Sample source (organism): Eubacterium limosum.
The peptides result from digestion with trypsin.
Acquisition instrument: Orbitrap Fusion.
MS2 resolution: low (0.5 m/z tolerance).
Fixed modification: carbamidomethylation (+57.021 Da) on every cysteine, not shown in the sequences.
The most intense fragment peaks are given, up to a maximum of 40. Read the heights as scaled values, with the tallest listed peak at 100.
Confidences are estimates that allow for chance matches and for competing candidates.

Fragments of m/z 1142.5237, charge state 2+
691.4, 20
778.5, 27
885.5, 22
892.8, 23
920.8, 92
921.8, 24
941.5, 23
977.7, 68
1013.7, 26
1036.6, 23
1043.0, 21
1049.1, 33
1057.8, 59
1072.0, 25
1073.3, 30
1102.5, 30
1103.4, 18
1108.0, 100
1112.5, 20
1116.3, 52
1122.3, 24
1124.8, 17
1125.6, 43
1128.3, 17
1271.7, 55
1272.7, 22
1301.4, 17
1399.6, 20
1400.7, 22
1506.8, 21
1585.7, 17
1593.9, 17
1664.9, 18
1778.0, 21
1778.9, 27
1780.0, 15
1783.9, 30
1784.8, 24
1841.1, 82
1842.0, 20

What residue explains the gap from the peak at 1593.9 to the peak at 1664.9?
The residue mass of alanine (A) is 71.0, which matches the gap of 71.0.

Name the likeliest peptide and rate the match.
VACIGPTGEQGCLYSAIMNDK
ID confidence: 99%
Alternatives: n/a

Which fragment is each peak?
  691.4 y6
  778.5 y7
  885.5 b9
  892.8 y16(2+)
  920.8 y17(2+)
  941.5 y8
  977.7 y18(2+)
  1013.7 b10
  1036.6 y9-18
  1057.8 y19(2+)
  1271.7 y11
  1272.7 y11 iso1
  1506.8 b14
  1585.7 y14
  1593.9 b15
  1664.9 b16
  1778.0 b17
  1778.9 b17 iso1
  1783.9 y16
  1784.8 y16 iso1
  1841.1 y17
  1842.0 y17 iso1

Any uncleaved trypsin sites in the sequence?
None were missed.

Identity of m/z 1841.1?
Assignment for m/z 1841.1: y17, i.e. the last 17 residues (GPTGEQGCLYSAIMNDK), charge 1+.

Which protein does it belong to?
Aldehyde ferredoxin oxidoreductase (B2M23_16025, A0AAC9W3R8), residues 159 to 179 (not unique: other genes encoding it, 1).

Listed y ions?
y6, y7, y8, y11, y14, y16, y17, y18 and y19.